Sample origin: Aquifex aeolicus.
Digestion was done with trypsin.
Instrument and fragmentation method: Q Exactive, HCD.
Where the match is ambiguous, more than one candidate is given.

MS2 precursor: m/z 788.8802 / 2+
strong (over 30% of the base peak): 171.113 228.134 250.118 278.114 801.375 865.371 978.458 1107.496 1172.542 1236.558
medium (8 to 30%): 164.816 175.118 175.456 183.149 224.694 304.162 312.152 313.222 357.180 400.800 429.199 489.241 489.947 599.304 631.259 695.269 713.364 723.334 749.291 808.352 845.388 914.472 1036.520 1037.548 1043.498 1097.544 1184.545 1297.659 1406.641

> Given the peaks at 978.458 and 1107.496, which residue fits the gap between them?
A residue mass of 129.043, that of glutamate (E), matches the observed gap of 129.038.

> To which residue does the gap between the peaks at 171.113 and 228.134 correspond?
Delta = 57.021; match: glycine (G) (residue mass 57.021).

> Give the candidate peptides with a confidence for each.
GIGLEELGIEM(+15.99)DER
ID confidence: 99%

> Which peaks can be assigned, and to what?
b2 (171.113) | y1 (175.118) | b3 (228.134) | y2 (304.162) | int(GLEE) (429.199) | b6 (599.304) | y5 (695.269) | y7-CH4SO (801.375) | y6 (808.352) | y7 (865.371) | y8 (978.458) | y9-CH4SO (1043.498) | y9 (1107.496) | y10-CH4SO (1172.542) | y12 (1406.641)

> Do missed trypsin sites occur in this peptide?
No site was missed.

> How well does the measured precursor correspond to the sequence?
Compared with the calculated m/z (788.8798), the error amounts to +0.5 ppm.

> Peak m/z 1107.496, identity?
Peak at m/z 1107.496, assigned y9: the last 9 residues (ELGIEMDER), charge 1+.

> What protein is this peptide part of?
Dihydrolipoyl dehydrogenase (lpdA, O66945), residues 273 to 286.